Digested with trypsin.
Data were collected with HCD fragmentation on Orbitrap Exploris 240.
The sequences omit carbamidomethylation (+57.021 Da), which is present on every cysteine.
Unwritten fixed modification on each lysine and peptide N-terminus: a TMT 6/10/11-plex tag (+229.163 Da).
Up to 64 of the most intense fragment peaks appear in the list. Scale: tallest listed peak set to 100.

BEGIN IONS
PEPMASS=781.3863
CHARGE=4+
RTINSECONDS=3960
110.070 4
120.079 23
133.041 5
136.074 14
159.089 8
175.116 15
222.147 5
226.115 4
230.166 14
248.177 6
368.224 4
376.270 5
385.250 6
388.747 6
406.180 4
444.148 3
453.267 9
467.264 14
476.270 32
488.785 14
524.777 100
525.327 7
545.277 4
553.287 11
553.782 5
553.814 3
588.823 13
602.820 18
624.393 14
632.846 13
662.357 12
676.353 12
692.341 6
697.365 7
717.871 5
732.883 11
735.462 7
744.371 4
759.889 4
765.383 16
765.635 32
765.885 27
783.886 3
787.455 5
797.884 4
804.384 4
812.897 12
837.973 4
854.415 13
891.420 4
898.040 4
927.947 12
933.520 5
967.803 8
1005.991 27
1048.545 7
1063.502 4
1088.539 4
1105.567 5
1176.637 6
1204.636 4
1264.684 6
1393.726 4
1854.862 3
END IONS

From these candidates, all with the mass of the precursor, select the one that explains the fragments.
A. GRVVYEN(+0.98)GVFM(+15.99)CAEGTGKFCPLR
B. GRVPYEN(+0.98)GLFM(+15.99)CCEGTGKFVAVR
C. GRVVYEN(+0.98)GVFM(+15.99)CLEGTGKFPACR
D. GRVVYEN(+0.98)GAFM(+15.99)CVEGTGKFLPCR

Select A (GRVVYEN(+0.98)GVFM(+15.99)CAEGTGKFCPLR). b and y ions matched: 20 for A, 2 for B, 15 for C and 18 for D.

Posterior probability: 99%
Fragment annotation: 120.079 is Imm-F, 133.041 is Imm-C(cam), 136.074 is Imm-Y, 175.116 is y1, 222.147 is b2^2, 230.166 is intact tag, 368.224 is y3-17, 385.250 is y3, 467.264 is b6^2, 524.777 is b7^2, 525.327 is b3-17, 545.277 is y4, 553.287 is b8^2, 553.814 is y7^2, 602.820 is b9^2, 624.393 is b4-17, 632.846 is y9^2, 676.353 is b10^2, 692.341 is y5, 697.365 is y10^2, 732.883 is y11^2, 765.383 is precursor-64^4, 765.635 is precursor-64^4 M+1, 765.885 is precursor-64^4 M+2, 787.455 is b5-17, 804.384 is y12-17^2, 812.897 is y12^2, 933.520 is b6, 1048.545 is b7, 1088.539 is b8-17, 1105.567 is b8, 1176.637 is a9, 1204.636 is b9, 1264.684 is y9, 1393.726 is y10